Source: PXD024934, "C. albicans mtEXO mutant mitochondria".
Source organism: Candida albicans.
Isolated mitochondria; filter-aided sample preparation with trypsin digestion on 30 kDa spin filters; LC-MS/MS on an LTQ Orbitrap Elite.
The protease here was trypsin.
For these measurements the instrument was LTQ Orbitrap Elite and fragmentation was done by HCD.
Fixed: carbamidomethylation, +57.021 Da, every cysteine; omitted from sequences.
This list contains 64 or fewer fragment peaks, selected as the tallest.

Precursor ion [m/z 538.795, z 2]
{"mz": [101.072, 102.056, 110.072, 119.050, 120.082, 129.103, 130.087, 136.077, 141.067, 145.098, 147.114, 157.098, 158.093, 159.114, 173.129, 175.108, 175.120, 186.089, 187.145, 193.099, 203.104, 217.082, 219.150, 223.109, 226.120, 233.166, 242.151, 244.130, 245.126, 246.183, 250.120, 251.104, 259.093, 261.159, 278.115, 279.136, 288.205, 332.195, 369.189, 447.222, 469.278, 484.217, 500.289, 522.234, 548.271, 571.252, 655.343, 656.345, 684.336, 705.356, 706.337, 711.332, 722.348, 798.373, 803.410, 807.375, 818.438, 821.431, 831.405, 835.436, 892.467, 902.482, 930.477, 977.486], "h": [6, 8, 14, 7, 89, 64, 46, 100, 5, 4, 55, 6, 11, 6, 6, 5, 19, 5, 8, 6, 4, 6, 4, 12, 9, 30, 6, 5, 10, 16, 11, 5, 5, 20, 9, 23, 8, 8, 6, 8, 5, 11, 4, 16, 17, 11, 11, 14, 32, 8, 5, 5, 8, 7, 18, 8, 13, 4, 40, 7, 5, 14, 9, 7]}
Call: RPDDSLFVK, 99%
Modifications: none
Intensity explained: 45%
Backbone bonds with an ion: 6 of 8
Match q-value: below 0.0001
From protein: Delta(7)-sterol 5(6)-desaturase ERG3 (ERG3, Q59VG6)
Observed mass: 1075.575 Da
Ions assigned: 147.114 is y1, 246.183 is y2, 369.189 is b3, 484.217 is b4, 571.252 is b5, 684.336 is b6, 831.405 is b7, 930.477 is b8, 129.103 is y1-H2O, 130.087 is y1-NH3, 656.345 is a6, 803.410 is a7, 902.482 is a8, 120.082 is imm(F)